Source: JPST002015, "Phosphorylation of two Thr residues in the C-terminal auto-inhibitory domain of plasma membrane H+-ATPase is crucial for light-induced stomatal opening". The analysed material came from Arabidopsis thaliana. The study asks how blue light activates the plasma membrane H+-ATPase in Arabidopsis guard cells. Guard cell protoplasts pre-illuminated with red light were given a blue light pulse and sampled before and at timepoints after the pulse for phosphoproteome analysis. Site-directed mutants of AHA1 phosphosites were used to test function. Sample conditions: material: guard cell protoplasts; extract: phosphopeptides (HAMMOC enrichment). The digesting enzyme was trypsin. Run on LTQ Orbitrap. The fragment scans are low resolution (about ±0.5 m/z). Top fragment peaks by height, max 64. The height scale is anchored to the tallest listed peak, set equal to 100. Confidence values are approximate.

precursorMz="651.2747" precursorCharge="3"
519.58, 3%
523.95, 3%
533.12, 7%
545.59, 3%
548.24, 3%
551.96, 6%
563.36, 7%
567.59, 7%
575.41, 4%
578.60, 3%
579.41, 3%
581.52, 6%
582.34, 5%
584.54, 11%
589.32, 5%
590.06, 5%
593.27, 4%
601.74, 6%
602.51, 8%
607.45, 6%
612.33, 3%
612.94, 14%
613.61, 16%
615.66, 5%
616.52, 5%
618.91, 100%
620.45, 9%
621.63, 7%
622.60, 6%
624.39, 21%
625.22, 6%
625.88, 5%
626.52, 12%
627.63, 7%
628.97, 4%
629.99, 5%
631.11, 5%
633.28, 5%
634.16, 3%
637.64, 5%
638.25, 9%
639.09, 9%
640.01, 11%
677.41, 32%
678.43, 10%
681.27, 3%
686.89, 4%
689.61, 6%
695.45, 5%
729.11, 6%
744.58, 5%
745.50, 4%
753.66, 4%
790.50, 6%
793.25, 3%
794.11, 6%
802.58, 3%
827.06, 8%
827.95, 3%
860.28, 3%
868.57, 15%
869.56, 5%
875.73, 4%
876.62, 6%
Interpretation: SNFQEDHS[+79.9663]HIGGPGFSR (very likely)
Modifications: phosphorylation on S8 | Calculated mass: 1950.8010 Da | Error: +0.6 ppm | Backbone bonds with an ion: 5 of 16 | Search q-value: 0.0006 | Measured neutral mass: 1950.802 Da | Order not fixed by the main ion series: S1-N2, F3-H9, P13-R17
Labelled peaks:
563.36: y5
620.45: y6 +G
677.41: y7 +G
790.50: y8 +I
584.54: y15³⁺
638.25: b10²⁺
827.06: y15-H3PO4²⁺
618.91: prec-H3PO4³⁺
678.43: y7 isotope